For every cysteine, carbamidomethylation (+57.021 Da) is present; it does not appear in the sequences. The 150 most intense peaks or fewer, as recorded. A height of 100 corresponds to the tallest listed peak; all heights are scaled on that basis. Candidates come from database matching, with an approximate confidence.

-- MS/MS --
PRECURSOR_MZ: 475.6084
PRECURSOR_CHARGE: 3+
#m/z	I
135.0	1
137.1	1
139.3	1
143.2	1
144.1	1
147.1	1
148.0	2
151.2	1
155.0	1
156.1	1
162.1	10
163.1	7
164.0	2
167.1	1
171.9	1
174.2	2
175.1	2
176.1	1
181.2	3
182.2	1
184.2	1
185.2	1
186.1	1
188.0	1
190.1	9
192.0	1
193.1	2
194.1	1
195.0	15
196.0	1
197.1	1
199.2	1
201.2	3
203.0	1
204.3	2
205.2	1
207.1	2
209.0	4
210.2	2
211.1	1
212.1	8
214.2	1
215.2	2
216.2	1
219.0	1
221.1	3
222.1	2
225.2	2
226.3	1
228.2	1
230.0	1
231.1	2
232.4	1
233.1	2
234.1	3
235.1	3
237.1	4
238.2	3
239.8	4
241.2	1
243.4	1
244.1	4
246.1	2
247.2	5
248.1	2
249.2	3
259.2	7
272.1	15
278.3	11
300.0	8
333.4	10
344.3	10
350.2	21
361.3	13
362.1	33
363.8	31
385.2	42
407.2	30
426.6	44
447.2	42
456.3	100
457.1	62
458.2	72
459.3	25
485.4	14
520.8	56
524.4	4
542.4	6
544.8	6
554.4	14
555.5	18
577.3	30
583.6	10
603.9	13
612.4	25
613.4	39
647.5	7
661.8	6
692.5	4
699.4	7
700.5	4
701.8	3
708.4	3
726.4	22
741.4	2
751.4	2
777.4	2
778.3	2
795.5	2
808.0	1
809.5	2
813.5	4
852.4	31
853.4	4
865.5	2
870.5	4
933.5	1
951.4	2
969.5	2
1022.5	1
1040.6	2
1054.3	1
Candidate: (+26.02)-SSVLEALSGVALPR, probability 0.75
Observed mass: 1423.803 Da
Assignments: 175.1 (y1+), 385.2 (y3+), 456.3 (y4+), 555.5 (y5+), 278.3 (y5++), 612.4 (y6+), 699.4 (y7+), 350.2 (y7++), 201.2 (b2+), 300.0 (b3+), 542.4 (b5+), 613.4 (b6+), 726.4 (b7+), 363.8 (b7++), 813.5 (b8+), 870.5 (b9+), 485.4 (b10++), 520.8 (b11++), 577.3 (b12++), 554.4 (y11-H2O++), 603.9 (y12-H2O++), 272.1 (y2+ or a3+), 407.2 (b8++ or y8++), 700.5 (y7+ M+1)

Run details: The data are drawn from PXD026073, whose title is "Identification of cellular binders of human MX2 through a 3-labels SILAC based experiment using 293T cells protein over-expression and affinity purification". The sample was prepared from Homo sapiens. Sample conditions: strain: 293T; material: cell lysate; extract: streptavidin affinity purification. For digestion, trypsin was used. Instrument = LTQ Orbitrap Velos. Fragment m/z values are accurate only to about 0.5.